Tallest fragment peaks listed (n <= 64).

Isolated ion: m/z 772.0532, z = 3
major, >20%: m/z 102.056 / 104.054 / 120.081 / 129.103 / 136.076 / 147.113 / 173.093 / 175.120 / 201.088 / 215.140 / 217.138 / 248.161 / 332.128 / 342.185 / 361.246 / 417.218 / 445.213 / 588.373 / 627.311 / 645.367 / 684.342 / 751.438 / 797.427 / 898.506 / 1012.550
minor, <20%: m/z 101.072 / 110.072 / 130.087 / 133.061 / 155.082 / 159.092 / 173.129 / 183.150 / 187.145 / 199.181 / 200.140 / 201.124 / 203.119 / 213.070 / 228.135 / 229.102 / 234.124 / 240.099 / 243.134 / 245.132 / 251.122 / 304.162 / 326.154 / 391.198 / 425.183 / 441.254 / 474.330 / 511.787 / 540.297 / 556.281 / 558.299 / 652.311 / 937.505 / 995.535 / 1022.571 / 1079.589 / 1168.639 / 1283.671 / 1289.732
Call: AEMIIEQNTDGVNFYNILTK selected as M+1 - 90%
Formula: C102H161N25O34S | Monoisotopic mass: 2312.1358 Da | Share of listed intensity explained: 67% | Bond coverage: 14 of 19 | From protein: Retinoid-inducible serine carboxypeptidase (SCPEP1, Q9HB40) | Location: 256-275 | Organism: Homo sapiens | Precursor neutral mass: 2313.138 Da (M+1 peak) | Order not fixed by the main ion series: A1-E2, E6-T9, G11-V12
Annotated peaks:
ion	m/z
b3	332.13
b2	201.09
imm(F)	120.08
y8	1012.55
y1-H2O	129.10
y6	751.44
b4	445.21
imm(Y)	136.08
a2	173.09
y1	147.11
y2	248.16
y7	898.51
imm(M)	104.05
y3	361.25
y5	588.37
int(MI-CO)	217.14
y12-NH3++	684.34
a4	417.22
imm(E)	102.06
int(LT)	215.14
y1-NH3	130.09
y10	1168.64
int(MI)	245.13
imm(Q)	101.07
b5	558.30
int(NI)	228.14
y4	474.33
y11	1283.67
int(NI-CO)	200.14
int(NFY)	425.18
int(LT-CO)	187.15
int(YNI)	391.20
int(IE)	243.13

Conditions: Sample from Homo sapiens. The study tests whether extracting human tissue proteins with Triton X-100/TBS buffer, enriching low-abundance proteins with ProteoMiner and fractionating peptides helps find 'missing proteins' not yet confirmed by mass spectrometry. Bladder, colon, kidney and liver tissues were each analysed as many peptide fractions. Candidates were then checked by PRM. Conditions of this sample: material: bladder tissue; method: LC-MS/MS, Q Exactive HF. Protein digestion was performed with trypsin. Fragmentation technique: HCD.